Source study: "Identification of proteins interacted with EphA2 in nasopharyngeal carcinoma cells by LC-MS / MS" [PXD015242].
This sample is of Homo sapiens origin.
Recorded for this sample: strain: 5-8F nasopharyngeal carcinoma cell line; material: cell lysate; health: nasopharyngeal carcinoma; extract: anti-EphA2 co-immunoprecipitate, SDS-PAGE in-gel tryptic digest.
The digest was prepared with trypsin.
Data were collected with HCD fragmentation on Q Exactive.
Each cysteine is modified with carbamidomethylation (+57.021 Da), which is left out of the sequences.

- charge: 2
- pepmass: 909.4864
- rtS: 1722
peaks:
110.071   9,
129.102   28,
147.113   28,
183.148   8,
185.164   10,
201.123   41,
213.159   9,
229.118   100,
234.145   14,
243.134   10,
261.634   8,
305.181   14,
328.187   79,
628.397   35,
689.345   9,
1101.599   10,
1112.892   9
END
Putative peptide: DIVIEM(+15.99)EDTKPLLASK (firm)
Formula: C79H136N18O28S; Precursor error: +5.0 ppm; Backbone bonds with an ion: 7 of 15; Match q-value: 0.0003; Observed mass: 1816.958 Da
Interpreted peaks: 229.118 -> b2, 328.187 -> b3, 201.123 -> a2, 628.397 -> y6, 129.102 -> y1-H2O, 147.113 -> y1, 234.145 -> y2, 305.181 -> y3, 185.164 -> internal-IV-CO, 243.134 -> internal-IE, 689.345 -> y12++, 213.159 -> internal-IV